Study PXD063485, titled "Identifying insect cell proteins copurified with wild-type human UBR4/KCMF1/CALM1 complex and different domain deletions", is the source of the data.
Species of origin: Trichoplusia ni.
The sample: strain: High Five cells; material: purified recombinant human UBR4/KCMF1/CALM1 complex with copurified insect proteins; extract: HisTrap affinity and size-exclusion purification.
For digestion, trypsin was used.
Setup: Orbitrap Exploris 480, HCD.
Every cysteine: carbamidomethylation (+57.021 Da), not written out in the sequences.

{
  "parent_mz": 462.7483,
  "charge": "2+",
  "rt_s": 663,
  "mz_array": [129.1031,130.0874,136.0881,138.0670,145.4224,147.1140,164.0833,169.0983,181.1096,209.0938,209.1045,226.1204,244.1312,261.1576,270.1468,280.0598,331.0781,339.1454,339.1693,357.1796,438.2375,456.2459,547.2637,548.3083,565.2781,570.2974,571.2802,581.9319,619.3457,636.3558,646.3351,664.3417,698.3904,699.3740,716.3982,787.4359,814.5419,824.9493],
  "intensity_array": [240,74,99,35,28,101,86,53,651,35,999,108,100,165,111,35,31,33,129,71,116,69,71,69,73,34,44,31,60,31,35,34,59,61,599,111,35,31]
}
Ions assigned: y1 (147.11) | y2 (261.16) | y5 (548.31) | y6 (619.35) | y7 (716.40) | y8 (787.44) | b2 (209.10) | b6 (565.28) | b7 (664.34) | y1-H2O (129.10) | y1-NH3 (130.09) | y2-NH3 (244.13) | y7-H2O (698.39) | y7-NH3 (699.37) | b6-H2O (547.26) | b7-H2O (646.34) | a2 (181.11) | internal-AP (169.10) | internal-PAT (270.15) | internal-PATS (357.18) | internal-PATSV (456.25)
Assignment: HAPATSVNK
Confidence in the match: near certain
Chemical formula: C39H65N13O13
Protein match: Ataxin-2-like protein (LOC113495904, A0A7E5VQT9)
Neutral mass: 923.482 Da
Order taken from the database: T5-S6